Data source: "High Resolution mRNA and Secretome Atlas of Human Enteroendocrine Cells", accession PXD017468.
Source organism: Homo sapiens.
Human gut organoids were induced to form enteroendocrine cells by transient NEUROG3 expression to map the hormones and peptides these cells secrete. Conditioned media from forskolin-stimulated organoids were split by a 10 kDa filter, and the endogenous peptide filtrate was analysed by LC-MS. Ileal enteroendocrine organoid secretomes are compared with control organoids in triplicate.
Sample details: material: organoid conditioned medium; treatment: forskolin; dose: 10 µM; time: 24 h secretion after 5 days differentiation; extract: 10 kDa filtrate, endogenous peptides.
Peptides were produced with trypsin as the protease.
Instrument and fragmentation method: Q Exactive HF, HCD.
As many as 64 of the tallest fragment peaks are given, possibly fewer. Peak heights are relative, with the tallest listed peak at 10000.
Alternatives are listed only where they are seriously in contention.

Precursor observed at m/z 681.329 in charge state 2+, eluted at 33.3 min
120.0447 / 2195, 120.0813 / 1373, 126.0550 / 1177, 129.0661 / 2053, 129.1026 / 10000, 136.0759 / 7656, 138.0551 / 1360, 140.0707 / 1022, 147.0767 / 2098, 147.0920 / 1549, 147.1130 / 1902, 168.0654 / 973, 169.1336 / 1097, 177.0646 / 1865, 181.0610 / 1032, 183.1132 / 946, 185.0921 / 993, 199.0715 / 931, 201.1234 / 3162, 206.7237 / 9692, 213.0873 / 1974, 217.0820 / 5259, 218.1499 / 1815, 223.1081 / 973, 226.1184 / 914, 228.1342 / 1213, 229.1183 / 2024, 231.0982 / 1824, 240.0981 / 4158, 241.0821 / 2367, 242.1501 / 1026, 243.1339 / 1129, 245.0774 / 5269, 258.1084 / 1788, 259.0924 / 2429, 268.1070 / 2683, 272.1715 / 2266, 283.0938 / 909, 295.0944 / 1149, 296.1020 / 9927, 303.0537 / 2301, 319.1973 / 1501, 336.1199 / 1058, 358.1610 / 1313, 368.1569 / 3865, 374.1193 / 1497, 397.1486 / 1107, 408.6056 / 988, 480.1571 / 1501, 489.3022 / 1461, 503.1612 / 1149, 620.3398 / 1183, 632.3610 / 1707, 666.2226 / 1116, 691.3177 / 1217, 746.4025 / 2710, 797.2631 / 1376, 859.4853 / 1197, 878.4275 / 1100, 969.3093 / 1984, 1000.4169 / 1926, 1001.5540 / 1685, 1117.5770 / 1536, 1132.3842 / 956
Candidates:
1) DEEEINAELTAK (high)
PTMs: none
Chemical formula: C56H92N14O25
Cleavages seen: 8 of 11
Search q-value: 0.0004
Measured neutral mass: 1360.643 Da
Assignments: [(147.11, "y1+"), (218.15, "y2+"), (319.20, "y3+"), (632.36, "y6+"), (746.40, "y7+"), (859.49, "y8+"), (1117.58, "y10+"), (245.08, "b2+"), (374.12, "b3+"), (503.16, "b4+"), (129.10, "y1-H2O+"), (201.12, "y2-NH3+"), (217.08, "a2+")]